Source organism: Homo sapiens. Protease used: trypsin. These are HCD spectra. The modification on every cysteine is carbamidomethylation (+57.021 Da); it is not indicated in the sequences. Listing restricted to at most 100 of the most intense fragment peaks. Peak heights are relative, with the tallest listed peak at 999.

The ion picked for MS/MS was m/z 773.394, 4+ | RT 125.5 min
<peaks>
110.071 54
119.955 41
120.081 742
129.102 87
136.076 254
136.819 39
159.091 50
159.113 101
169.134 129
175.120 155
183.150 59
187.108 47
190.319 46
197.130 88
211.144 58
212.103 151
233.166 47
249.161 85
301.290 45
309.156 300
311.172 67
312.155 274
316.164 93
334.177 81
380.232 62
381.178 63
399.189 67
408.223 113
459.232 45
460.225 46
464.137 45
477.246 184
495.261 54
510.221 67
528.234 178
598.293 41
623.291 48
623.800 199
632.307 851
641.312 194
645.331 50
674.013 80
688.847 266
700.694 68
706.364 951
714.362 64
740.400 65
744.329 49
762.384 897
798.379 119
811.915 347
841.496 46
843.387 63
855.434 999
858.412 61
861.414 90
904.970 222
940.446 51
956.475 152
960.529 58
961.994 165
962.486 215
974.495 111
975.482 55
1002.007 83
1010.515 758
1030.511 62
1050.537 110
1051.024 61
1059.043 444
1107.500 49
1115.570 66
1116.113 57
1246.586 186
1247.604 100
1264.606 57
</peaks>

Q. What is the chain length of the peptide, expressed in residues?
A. A total of 29 residues.

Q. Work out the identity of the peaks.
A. 175.120 (y1 +R) | 477.246 (y5) | 798.379 (y8 +SFS) | 632.307 (y12++) | 688.847 (y13++ +I) | 762.384 (y14++ +F) | 811.915 (y15++ +V) | 855.434 (y16++ +S) | 904.970 (y17++ +V) | 961.994 (y18++ +N) | 1010.515 (y19++ +P) | 674.013 (y19+++) | 1059.043 (y20++ +P) | 706.364 (y20+++) | 1115.570 (y21++ +L) | 187.108 (b2 +VS) | 334.177 (b3 +F) | 645.331 (b6 +PVD) | 861.414 (b8 +SE) | 974.495 (b9 +L) | 459.232 (y5-H2O) | 1246.586 (y12-NH3) | 623.291 (y12-H2O++) | 623.800 (y12-NH3++) | 1002.007 (y19-NH3++) | 1050.537 (y20-NH3++) | 316.164 (b3-H2O) | 843.387 (b8-H2O) | 956.475 (b9-H2O) | 1264.606 (b12-H2O) | 159.113 (a2) | 169.134 (internal PV-CO) | 183.150 (internal LP-CO) | 197.130 (internal PV) | 211.144 (internal LP) | 212.103 (internal PN) | 309.156 (internal PPN) | 311.172 (internal PNV) | 312.155 (internal PVD) | 399.189 (internal PVDS) | 408.223 (internal PPNV) | 528.234 (internal PVDSE) | 641.312 (internal PVDSEL) | 120.081 (F immonium)

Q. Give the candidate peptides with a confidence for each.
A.
1. VSFPVDSELPPNVSVFIPPRDSFSGSGTR, secure

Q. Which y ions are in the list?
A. y1, y5, y8, y12, y13, y14, y15, y16, y17, y18, y19, y20 and y21.

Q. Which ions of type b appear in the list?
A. b2, b3, b6, b8 and b9.